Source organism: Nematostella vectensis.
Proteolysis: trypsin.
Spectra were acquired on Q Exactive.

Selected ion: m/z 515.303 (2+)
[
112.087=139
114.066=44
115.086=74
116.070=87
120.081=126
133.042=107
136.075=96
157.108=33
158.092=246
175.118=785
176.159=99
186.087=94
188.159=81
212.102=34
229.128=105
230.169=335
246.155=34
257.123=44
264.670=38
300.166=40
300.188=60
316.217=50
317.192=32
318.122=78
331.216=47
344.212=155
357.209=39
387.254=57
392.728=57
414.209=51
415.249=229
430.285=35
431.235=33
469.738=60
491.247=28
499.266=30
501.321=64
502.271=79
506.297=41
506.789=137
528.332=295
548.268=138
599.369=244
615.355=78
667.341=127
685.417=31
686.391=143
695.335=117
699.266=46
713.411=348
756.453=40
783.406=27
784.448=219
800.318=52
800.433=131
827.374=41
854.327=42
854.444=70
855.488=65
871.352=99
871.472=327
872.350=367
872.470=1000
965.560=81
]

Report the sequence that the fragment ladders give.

Precursor m/z 515.303, charge 2+, neutral mass 1028.591 Da.

Reading from the C-terminal end, the y series starts at water plus a proton (19.018):
y1 175.118: +156.100 = R
y2 246.155: +71.037 = A
y3 317.192: +71.037 = A
y4 431.235: +114.043 = N
y5 502.271: +71.036 = A
y6 615.355: +113.084 = L/I
y7 686.391: +71.036 = A
Mass difference, last y ion to MH+: 343.21 = N with the terminal +229.16

For the b series, read from the N-terminus and start from a proton (1.007):
b1 344.212: +343.205 = N with the terminal +229.16
b2 415.249: +71.037 = A
b3 528.332: +113.083 = L/I
b4 599.369: +71.037 = A
b5 713.411: +114.042 = N
b6 784.448: +71.037 = A
b7 855.488: +71.040 = A
The last b ion falls 156.10 short of MH+ minus water, which corresponds to R

Peptide matched to the spectrum: (+229.16)-NALANAAR, computed mass 1028.593 Da. The mass differences alone cannot distinguish L from I.

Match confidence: 99%
Fragment assignments: [(175.12, "y1 +R"), (246.16, "y2 +A"), (317.19, "y3 +A"), (431.24, "y4 +N"), (502.27, "y5 +A"), (615.36, "y6 +L"), (686.39, "y7 +A"), (344.21, "b1 +(+229.16)-N"), (415.25, "b2 +A"), (528.33, "b3 +L"), (599.37, "b4 +A"), (713.41, "b5 +N"), (784.45, "b6 +A"), (855.49, "b7 +A"), (157.11, "y1-18"), (158.09, "y1-17"), (229.13, "y2-17"), (300.17, "y3-17"), (414.21, "y4-17"), (316.22, "a1"), (387.25, "a2"), (685.42, "a5"), (756.45, "a6"), (506.30, "prec-18^2"), (506.79, "prec-17^2"), (186.09, "internal AN"), (257.12, "internal ANA"), (112.09, "imm. R-17"), (230.17, "intact tag")]